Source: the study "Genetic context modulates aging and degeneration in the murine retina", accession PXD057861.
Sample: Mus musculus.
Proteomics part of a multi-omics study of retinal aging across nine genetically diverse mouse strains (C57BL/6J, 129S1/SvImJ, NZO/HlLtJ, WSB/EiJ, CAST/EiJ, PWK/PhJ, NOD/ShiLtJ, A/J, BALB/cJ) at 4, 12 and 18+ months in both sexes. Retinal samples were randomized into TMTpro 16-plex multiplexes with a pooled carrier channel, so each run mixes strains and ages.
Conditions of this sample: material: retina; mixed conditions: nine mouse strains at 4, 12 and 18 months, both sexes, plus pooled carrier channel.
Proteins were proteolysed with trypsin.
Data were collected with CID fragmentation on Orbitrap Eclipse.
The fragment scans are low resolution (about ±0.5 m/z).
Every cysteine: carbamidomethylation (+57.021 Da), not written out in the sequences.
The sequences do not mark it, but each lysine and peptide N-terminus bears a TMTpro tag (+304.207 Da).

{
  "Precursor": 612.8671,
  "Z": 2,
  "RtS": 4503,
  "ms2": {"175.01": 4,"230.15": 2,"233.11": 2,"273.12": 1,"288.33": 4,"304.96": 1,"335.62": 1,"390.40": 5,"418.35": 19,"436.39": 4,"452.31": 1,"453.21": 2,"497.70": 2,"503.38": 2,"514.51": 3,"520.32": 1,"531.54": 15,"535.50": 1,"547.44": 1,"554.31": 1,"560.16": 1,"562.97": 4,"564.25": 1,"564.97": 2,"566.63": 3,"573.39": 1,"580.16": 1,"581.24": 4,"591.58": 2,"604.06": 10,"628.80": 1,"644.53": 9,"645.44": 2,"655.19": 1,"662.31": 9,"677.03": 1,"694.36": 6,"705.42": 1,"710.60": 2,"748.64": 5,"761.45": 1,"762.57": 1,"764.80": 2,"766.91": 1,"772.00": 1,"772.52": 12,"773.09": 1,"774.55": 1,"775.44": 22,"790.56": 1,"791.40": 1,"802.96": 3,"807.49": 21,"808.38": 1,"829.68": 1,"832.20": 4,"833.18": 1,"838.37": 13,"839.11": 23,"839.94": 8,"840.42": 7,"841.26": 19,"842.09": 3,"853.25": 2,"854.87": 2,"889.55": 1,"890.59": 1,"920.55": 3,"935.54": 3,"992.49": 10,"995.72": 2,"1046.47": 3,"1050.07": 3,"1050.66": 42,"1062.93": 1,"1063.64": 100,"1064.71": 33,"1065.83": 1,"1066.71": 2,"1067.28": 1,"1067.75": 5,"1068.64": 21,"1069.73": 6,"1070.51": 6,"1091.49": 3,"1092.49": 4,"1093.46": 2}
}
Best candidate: ILIQYDR - 99%
Formula: C50[13C]7H94N12[15N]2O15
Monoisotopic mass: 1223.7199 Da
Bonds covered: 6 of 6
Neutral mass: 1223.720 Da
Termini: one end was not made by the enzyme
Residues the ladder does not order: none
Assigned peaks:
390.40 → a1
418.35 → b1
531.54 → b2
581.24 → y4
604.06 → prec-H2O++
644.53 → b3
645.44 → b3 iso1
694.36 → y5
772.52 → b4
807.49 → y6
808.38 → y6 iso1
935.54 → b5
1050.66 → b6